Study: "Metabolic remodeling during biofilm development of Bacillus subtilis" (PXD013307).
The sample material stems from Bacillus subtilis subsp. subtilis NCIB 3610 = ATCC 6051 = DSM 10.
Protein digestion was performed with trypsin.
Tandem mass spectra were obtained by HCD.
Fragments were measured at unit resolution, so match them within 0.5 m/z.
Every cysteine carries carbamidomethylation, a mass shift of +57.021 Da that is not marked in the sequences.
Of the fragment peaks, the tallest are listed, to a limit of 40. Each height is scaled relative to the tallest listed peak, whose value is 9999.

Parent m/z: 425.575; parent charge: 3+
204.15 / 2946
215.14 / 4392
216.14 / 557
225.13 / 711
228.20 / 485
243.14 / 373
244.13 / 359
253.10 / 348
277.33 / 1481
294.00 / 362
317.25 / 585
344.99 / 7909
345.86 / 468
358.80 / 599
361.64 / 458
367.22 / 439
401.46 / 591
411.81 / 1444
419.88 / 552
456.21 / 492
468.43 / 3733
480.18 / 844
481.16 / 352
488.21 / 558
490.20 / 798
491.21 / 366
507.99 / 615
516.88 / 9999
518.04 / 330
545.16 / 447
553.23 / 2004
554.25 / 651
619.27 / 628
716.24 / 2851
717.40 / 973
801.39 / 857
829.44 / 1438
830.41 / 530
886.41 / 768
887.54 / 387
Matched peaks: 204.15 y2+; 317.25 y3+; 411.81 y7++; 468.43 y8++; 516.88 y9++; 344.99 y9+++; 243.14 b2+; 225.13 b2-H2O+; 215.14 a2+; 480.18 y4+ or b8++
Peptide candidates:
1) ELPIRADYIGK: high, 99%
Modifications: none
Formula: C58H95N15O17
Matched intensity: 60%
Source protein: Bifunctional protein PyrR (pyrR, P39765)
Position in protein: 142-152
Precursor neutral mass: 1273.703 Da